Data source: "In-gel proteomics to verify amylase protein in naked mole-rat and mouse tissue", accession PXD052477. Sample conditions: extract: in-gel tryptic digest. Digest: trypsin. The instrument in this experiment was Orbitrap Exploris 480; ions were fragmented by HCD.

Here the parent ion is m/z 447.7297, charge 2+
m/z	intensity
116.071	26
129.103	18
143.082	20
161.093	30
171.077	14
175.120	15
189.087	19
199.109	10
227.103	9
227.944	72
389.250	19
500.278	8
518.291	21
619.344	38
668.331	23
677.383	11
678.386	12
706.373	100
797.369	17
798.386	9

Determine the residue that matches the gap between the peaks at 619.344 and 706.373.
The residue matching the gap of 87.029 is serine (S), residue mass 87.032.

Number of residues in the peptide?
Length: 8 residues.

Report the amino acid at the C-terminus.
It is arginine (R).

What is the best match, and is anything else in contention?
STSTETLR - high, 99%

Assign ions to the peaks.
a2 (161.093); b2-H2O (171.077); y1 (175.120); b2 (189.087); y3 (389.250); y4-H2O (500.278); y4 (518.291); y5 (619.344); y6 (706.373)

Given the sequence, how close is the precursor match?
The m/z calculates to 447.7300, so the error is -0.6 ppm.